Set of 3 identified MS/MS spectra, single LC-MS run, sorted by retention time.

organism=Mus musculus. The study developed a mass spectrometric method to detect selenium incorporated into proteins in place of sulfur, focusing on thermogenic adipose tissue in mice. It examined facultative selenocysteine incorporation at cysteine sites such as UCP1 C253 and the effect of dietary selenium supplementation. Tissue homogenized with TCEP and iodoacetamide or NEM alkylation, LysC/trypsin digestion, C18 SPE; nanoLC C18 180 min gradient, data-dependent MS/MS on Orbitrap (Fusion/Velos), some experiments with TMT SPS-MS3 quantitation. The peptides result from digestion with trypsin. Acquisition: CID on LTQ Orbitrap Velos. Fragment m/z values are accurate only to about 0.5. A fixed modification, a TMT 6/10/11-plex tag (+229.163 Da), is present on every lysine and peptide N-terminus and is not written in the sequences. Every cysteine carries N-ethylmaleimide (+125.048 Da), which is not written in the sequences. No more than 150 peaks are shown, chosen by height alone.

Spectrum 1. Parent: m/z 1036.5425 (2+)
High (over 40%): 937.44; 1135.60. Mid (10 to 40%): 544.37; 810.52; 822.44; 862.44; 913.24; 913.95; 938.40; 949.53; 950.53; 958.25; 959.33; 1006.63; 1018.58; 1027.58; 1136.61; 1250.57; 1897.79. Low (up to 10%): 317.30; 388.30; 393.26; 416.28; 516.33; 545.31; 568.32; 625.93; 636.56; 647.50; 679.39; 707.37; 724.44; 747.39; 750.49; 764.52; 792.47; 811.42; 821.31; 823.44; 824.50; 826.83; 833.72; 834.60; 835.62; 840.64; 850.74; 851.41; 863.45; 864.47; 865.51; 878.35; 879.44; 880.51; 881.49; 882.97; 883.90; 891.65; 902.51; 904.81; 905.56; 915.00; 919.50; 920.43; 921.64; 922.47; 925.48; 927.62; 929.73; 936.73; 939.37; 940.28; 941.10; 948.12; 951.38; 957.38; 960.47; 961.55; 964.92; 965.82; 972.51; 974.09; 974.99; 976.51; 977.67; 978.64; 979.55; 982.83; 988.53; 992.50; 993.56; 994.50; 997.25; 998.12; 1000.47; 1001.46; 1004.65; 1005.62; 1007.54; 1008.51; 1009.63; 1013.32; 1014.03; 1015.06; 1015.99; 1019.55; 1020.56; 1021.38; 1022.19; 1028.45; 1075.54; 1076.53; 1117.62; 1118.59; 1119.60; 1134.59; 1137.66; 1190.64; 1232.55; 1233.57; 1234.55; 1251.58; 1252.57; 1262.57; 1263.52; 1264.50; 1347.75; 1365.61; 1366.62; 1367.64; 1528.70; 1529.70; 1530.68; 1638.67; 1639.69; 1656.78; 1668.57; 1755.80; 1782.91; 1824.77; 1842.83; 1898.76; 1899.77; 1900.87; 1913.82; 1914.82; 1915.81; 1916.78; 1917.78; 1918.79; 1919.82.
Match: SVQYDDVPEYKDR, 99%
Precursor mass error: +3.7 ppm; Cleavages seen: 8 of 12; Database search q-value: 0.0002; Protein's organism: Mus musculus; Precursor neutral mass: 2071.070 Da
Labelled peaks: [(810.52, "y4"), (1135.60, "y7 +VPE"), (568.32, "y7 2+"), (1250.57, "y8 +D"), (1365.61, "y9 +D"), (1528.70, "y10 +Y"), (1656.78, "y11 +Q"), (1755.80, "y12 +V"), (317.30, "b1 +S"), (416.28, "b2 +V"), (544.37, "b3 +Q"), (707.37, "b4 +Y"), (822.44, "b5 +D"), (937.44, "b6 +D"), (1262.57, "b9 +VPE"), (1897.79, "b12 +YKD"), (949.53, "b12 2+"), (1117.62, "y7-H2O"), (1232.55, "y8-H2O"), (1639.69, "y11-NH3"), (919.50, "b6-H2O"), (1018.58, "b7-H2O or y6-H2O"), (1027.58, "precursor-H2O 2+"), (545.31, "b3 iso1"), (811.42, "y4 iso1"), (823.44, "b5 iso1"), (938.40, "b6 iso1"), (1136.61, "y7 iso1"), (1251.58, "y8 iso1"), (1263.52, "b9 iso1"), (1366.62, "y9 iso1"), (1529.70, "y10 iso1"), (1898.76, "b12 iso1")]

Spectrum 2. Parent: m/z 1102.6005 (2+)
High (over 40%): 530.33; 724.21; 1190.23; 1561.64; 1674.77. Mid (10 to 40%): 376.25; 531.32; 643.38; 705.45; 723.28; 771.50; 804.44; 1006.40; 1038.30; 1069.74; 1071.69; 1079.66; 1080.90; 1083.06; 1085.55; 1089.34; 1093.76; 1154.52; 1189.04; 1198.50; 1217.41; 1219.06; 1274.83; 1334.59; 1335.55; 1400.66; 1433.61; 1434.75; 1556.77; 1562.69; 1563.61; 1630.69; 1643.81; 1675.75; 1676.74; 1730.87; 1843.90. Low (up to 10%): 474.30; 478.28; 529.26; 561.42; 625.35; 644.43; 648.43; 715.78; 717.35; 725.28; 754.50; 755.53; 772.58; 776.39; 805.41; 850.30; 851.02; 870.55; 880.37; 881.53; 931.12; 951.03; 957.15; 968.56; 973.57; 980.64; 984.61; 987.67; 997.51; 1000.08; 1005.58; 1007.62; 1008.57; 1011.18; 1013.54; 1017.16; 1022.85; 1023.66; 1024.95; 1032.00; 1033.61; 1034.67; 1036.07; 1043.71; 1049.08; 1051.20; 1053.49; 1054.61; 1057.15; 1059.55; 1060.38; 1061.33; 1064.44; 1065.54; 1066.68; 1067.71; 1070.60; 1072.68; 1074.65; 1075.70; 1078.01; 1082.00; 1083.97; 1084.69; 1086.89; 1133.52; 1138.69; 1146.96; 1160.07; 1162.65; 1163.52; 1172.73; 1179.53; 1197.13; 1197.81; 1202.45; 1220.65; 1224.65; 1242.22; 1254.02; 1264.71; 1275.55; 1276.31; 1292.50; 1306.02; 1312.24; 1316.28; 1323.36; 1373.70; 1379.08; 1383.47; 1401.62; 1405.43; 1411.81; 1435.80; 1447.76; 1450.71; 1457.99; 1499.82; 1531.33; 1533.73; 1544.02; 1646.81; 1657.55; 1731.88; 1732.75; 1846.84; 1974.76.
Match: MLSSGVCTSNVQLPGK, 99%
Precursor mass error: +5.3 ppm; Cleavages seen: 14 of 15; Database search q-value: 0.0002; Protein's organism: Mus musculus; Precursor neutral mass: 2203.186 Da
Labelled peaks: [(376.25, "y1 +K"), (530.33, "y3 +PG"), (643.38, "y4 +L"), (771.50, "y5 +Q"), (870.55, "y6 +V"), (984.61, "y7 +N"), (1071.69, "y8 +S"), (1172.73, "y9 +T"), (1400.66, "y10 +C"), (1499.82, "y11 +V"), (1556.77, "y12 +G"), (1643.81, "y13 +S"), (1730.87, "y14 +S"), (1843.90, "y15 +L"), (474.30, "b2 +ML"), (561.42, "b3 +S"), (648.43, "b4 +S"), (705.45, "b5 +G"), (804.44, "b6 +V"), (1133.52, "b8 +CT"), (1220.65, "b9 +S"), (1334.59, "b10 +N"), (1433.61, "b11 +V"), (1561.64, "b12 +Q"), (1674.77, "b13 +L"), (625.35, "y4-H2O"), (754.50, "y5-NH3"), (1053.49, "y8-H2O"), (1202.45, "b9-H2O"), (776.39, "a6"), (1533.73, "a12"), (1646.81, "a13"), (1093.76, "precursor-H2O 2+"), (531.32, "y3 iso1"), (644.43, "y4 iso1"), (755.53, "y5-NH3 iso1"), (772.58, "y5 iso1"), (805.41, "b6 iso1"), (1072.68, "y8 iso1"), (1335.55, "b10 iso1"), (1401.62, "y10 iso1"), (1434.75, "b11 iso1"), (1562.69, "b12 iso1"), (1675.75, "b13 iso1"), (1731.88, "y14 iso1")]

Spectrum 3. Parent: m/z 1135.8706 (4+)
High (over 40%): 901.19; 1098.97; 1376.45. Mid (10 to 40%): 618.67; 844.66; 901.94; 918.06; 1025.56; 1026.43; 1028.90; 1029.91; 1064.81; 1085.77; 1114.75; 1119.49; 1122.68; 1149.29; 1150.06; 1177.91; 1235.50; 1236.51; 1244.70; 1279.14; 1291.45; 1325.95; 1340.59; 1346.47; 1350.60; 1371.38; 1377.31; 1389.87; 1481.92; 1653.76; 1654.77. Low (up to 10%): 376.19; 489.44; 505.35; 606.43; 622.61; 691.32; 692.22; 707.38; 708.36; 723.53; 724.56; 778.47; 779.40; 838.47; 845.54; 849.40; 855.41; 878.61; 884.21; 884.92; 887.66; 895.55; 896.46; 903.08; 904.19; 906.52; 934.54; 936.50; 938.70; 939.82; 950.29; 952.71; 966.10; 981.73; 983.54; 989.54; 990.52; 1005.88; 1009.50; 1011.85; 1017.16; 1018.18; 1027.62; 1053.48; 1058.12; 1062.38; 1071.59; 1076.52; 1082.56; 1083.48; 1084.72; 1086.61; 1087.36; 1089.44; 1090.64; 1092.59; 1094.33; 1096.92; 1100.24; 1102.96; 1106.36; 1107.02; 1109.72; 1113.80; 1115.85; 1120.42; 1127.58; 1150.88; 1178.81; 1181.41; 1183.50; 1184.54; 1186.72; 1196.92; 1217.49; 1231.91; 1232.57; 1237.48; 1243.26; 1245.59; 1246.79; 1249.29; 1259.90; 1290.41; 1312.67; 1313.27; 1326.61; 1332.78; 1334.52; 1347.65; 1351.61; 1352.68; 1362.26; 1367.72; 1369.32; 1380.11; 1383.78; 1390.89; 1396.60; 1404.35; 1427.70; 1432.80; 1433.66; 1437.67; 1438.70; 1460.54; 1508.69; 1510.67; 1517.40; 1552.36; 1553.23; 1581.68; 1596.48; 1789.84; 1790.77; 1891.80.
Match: TLDKVSLGDTAQIPSALQGPQATPLAASDPSDSAATTEK, 98%
Precursor mass error: +8.1 ppm; Cleavages seen: 21 of 38; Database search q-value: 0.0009; Protein's organism: Mus musculus; Precursor neutral mass: 4539.453 Da
Labelled peaks: [(376.19, "y1 +K"), (505.35, "y2 +E"), (606.43, "y3 +T"), (707.38, "y4 +T"), (778.47, "y5 +A"), (849.40, "y6 +A"), (936.50, "y7 +S"), (1235.50, "y10 +PSD"), (618.67, "y10 2+"), (1350.60, "y11 +D"), (1437.67, "y12 +S"), (1508.69, "y13 +A"), (1789.84, "y16 +PLA"), (895.55, "y16 2+"), (1122.68, "y21 2+"), (1186.72, "y22 2+ +Q"), (1243.26, "y23 2+ +L"), (1279.14, "y24 2+ +A"), (844.66, "b12 2+"), (901.19, "b13 2+ +I"), (1028.90, "b16 2+ +PSA"), (1149.29, "b18 2+ +LQ"), (1177.91, "b19 2+ +G"), (1290.41, "b21 2+ +PQ"), (1325.95, "b22 2+ +A"), (1376.45, "b23 2+ +T"), (1653.76, "b29 2+"), (1244.70, "a8"), (779.40, "y5 iso1"), (1236.51, "y10 iso1"), (1351.61, "y11 iso1"), (1438.70, "y12 iso1")]